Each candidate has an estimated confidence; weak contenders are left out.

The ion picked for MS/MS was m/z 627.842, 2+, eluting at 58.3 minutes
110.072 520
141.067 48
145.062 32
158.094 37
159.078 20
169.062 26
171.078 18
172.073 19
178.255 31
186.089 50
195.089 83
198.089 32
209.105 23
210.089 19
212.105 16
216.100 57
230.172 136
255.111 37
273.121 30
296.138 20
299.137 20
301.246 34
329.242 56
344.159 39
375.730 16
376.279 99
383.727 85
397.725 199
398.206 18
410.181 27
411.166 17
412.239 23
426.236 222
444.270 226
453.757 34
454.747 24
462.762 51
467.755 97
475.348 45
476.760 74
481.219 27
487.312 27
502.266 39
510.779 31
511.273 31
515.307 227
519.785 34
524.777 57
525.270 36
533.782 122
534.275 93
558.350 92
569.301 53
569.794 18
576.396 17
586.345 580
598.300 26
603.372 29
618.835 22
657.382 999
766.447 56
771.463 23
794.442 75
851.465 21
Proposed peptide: (tmt)-VDAAAHGTNAV [secure, 99%]
Elemental formula: C50[13C]4H88N15[15N]O18; Theoretical neutral mass: 1253.6567 Da; Explained intensity: 83%; Cleavages seen: 10 of 10; Species: Desulfitobacterium hafniense; Order not shown by the fragments: none
Assignments:
  657.382 b5
  586.345 b4
  110.072 immonium H
  515.307 b3
  444.270 b2
  426.236 b7++
  397.725 b6++
  230.172 intact tag
  533.782 b9++
  467.755 b8-H2O++
  558.350 a4
  195.089 HG internal
  794.442 b6
  476.760 b8++
  216.100 TN internal
  524.777 b9-H2O++
  766.447 a6
  329.242 b1
  569.301 b10++
  186.089 NA internal
  141.067 GT-H2O internal
  344.159 GTNA internal
  158.094 NA-CO internal
  255.111 GTN-H2O internal
  525.270 b9-NH3++
  301.246 a1
  198.089 TN-H2O internal
  273.121 GTN internal
  487.312 a3
  410.181 HGTN internal
  598.300 y6
  209.105 AH internal
  618.835 prec-H2O++
  851.465 b7
  296.138 HGT internal
  159.078 GT internal

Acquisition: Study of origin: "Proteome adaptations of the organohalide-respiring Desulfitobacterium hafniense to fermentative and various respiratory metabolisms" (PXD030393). In terms of species, the sample is from Desulfitobacterium hafniense DCB-2. Sample details: strain: DCB-2; material: cells; extract: OFF-Gel peptide fraction; fraction: 04. The proteins underwent trypsin digestion. Run on Orbitrap Fusion Lumos, fragmented with HCD.